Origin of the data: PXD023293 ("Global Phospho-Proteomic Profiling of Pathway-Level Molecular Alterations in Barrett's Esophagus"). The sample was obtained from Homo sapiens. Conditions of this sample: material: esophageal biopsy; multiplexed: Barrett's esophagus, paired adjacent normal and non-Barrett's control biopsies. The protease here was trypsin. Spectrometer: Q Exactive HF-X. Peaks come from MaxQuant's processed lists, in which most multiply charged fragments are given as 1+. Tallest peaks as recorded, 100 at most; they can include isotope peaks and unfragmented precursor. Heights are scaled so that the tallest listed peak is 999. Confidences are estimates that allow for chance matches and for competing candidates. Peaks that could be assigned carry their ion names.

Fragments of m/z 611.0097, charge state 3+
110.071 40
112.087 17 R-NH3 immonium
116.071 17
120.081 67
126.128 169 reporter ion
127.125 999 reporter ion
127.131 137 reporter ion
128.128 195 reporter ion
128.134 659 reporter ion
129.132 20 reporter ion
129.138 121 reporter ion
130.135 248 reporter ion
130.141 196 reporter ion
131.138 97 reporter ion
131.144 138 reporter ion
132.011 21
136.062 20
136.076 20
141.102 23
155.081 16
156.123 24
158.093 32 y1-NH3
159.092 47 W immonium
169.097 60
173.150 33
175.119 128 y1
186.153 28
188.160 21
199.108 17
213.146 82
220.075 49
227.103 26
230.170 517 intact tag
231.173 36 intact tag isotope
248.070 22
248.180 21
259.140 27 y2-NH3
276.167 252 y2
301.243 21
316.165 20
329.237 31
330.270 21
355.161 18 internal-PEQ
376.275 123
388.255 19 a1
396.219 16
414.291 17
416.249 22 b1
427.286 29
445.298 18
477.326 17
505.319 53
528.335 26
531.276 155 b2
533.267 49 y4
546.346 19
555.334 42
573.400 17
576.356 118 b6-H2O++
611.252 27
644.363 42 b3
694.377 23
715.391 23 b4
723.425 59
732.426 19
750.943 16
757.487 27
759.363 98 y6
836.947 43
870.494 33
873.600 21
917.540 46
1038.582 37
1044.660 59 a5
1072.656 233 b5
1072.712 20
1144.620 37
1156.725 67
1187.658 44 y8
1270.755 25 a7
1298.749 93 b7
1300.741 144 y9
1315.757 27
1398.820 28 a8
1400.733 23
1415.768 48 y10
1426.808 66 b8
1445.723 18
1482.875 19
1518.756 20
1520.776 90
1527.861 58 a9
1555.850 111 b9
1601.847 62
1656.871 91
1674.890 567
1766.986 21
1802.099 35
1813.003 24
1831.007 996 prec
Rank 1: (tmt)-WDIAK(tmt)PEQETR [99%]
PTMs: a TMT 6/10/11-plex tag on the N-terminus and a TMT 6/10/11-plex tag on K5; Molecular formula: C76[13C]8H133N19[15N]2O24; Theoretical neutral mass: 1830.0041 Da; Share of listed intensity explained: 72%; Bond coverage: 9 of 10; Organism: Homo sapiens; Observed mass: 1830.007 Da; Peptide ends: one end was not made by the enzyme; Stretches of unproven order: P6-E7